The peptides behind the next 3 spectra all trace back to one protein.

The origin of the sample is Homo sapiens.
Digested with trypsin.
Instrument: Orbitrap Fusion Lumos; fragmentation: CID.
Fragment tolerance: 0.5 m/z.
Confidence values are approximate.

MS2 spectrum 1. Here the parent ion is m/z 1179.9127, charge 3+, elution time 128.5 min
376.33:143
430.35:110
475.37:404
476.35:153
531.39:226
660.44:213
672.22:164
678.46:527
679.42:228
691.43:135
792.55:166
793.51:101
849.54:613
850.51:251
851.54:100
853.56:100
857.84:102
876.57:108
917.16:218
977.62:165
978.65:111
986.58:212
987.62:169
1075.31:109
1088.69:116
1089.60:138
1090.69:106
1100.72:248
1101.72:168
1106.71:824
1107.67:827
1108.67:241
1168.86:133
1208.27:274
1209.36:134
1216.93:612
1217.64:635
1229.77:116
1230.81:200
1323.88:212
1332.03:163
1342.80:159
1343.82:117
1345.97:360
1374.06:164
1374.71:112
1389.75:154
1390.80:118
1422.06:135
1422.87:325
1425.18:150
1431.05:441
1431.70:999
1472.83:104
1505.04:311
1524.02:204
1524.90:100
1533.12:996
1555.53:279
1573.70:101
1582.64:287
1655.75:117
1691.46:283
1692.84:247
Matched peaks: {"b(8)+": 1106.71, "y(6)+": 849.54, "y(20)++": 1216.93, "b(4)+": 678.46, "y(24)++": 1431.05, "y(2)+": 475.37, "y(6)+ 13C": 850.51, "y(8)+": 1100.72, "b(4)+ 13C": 679.42, "b(3)+": 531.39, "b(4)-H2O+": 660.44, "y(7)+": 986.58, "y(7)+ 13C": 987.62, "y(8)+ 13C": 1101.72, "y(5)+": 792.55, "b(7)+ or b(16)++": 977.62, "y(22)++": 1332.03, "y(10)+": 1342.80, "b(11)+": 1389.75, "y(2)+ 13C": 476.35, "y(1)+": 376.33, "b(18)-H2O++ or b(8)-NH3+": 1089.60, "y(4)+": 691.43, "b(11)+ 13C": 1390.80, "y(10)+ 13C": 1343.82, "y(9)+": 1229.77, "b(8)-H2O+": 1088.69, "b(2)+": 430.35, "y(17)++": 1075.31, "b(6)+": 876.57, "b(12)-H2O+": 1472.83, "y(5)+ 13C": 793.51}
Possible sequences:
  [+229.1629]-SITFPTTEPGETSESC[+57.0215]LELENHGTTDVK[+229.1629] 99%

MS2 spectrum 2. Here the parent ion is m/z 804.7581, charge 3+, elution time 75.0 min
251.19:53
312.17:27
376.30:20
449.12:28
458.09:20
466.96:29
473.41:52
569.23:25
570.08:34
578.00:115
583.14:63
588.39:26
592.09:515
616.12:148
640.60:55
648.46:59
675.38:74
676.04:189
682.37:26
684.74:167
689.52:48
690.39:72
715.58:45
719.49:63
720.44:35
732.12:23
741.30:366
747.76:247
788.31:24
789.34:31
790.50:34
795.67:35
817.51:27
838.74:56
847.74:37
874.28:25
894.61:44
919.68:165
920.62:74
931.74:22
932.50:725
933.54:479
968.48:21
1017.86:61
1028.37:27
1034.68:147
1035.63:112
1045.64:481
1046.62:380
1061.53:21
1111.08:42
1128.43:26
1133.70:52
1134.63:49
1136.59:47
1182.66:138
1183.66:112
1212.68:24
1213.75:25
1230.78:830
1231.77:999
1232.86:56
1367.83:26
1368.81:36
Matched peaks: {"y(12)+": 1230.78, "b(6)+": 932.50, "b(8)++": 592.09, "b(7)+": 1045.64, "b(7)+ 13C": 1046.62, "y(14)++": 741.30, "b(11)++": 747.76, "y(13)++": 684.74, "y(9)+": 919.68, "y(12)++": 616.12, "y(10)+": 1034.68, "b(8)+": 1182.66, "b(8)+ 13C": 1183.66, "y(10)+ 13C": 1035.63, "y(9)+ 13C": 920.62, "y(7)+": 719.49, "y(6)+": 648.46, "b(9)++": 640.60, "y(11)+": 1133.70, "b(4)+": 689.52, "b(13)++": 847.74, "y(7)+ 13C": 720.44, "b(5)+": 817.51, "b(3)+": 588.39, "y(13)+": 1367.83, "y(12)-NH3+": 1213.75}
Possible sequences:
  [+229.1629]-EQTTQDIHPVDLSATSVSVR 99%

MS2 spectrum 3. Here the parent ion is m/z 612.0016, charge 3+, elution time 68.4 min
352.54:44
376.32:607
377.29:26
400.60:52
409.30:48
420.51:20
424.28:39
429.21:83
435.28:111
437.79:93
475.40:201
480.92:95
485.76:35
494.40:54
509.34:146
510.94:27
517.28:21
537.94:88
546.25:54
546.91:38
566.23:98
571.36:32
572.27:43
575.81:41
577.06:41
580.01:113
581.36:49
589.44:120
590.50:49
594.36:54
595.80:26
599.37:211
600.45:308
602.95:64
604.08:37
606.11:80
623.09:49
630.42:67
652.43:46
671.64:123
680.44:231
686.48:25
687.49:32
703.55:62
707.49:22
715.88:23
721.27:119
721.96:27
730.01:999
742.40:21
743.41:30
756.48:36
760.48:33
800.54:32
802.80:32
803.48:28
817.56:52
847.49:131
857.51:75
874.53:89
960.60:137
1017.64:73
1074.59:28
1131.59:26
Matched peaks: {"b(13)++": 730.01, "y(1)+": 376.32, "b(12)++": 680.44, "y(2)+": 475.40, "b(8)++": 509.34, "b(7)+": 960.60, "b(6)+": 847.49, "b(12)-H2O++": 671.64, "y(3)+": 589.44, "b(10)++": 566.23, "b(7)++": 480.92, "y(7)++": 437.79, "y(7)+": 874.53, "b(9)++": 537.94, "b(8)+": 1017.64, "b(4)+": 630.42, "y(10)++": 602.95, "y(4)+": 703.55, "y(8)++": 494.40, "y(6)+": 817.56, "y(3)+ 13C": 590.50, "y(6)++": 409.30, "y(5)+": 760.48, "y(6)-NH3+": 800.54, "b(5)+": 687.49, "b(9)+": 1074.59, "y(1)+ 13C": 377.29, "b(10)+": 1131.59, "b(3)+": 517.28}
Possible sequences:
  [+229.1629]-SEALGC[+57.0215]LGGGNNVK[+229.1629] 99%

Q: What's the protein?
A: Centrosomal protein of 192 kDa (CEP192, Q8TEP8).